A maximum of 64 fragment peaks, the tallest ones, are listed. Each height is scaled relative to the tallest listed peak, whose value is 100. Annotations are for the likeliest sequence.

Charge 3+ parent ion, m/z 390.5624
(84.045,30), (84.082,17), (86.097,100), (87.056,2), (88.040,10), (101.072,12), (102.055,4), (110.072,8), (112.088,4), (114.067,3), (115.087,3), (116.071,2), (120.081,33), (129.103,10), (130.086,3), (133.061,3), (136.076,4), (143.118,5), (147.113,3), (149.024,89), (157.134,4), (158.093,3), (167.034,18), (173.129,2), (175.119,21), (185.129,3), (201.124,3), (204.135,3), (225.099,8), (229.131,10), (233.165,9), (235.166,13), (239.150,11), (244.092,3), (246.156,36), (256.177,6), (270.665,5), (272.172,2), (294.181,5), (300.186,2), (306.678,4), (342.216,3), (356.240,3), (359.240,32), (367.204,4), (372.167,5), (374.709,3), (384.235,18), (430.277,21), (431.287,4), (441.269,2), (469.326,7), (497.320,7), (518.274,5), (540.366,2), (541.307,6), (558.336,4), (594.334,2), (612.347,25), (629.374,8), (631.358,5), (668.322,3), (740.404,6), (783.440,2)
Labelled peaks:
* 175.119 = y1
* 246.156 = y2
* 359.240 = y3
* 430.277 = y4
* 558.336 = y5
* 256.177 = b2
* 384.235 = b4
* 497.320 = b5
* 612.347 = b6
* 306.678 = b6²⁺
* 740.404 = b7
* 158.093 = y1-NH3
* 229.131 = y2-NH3
* 342.216 = y3-NH3
* 541.307 = y5-NH3
* 239.150 = b2-NH3
* 594.334 = b6-H2O
* 356.240 = a4
* 469.326 = a5
* 157.134 = internal AI-CO
* 185.129 = internal AI
* 244.092 = internal DQ
* 84.045 = Imm-Q-NH3
* 86.097 = Imm-L/I
* 88.040 = Imm-D
* 101.072 = Imm-Q
* 112.088 = Imm-R-NH3
Match: VRAGLDQAIAR
Est. probability: 99%
Molecular formula: C49H88N18O15 | Theoretical neutral mass: 1168.6677 Da | Precursor mass error: -1.9 ppm | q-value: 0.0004 | Measured neutral mass: 1168.665 Da | Order not shown by the fragments: V1-R2, A3-G4

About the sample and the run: Protease for the digest: trypsin. Fragment spectra were generated by HCD and measured on Q Exactive HF.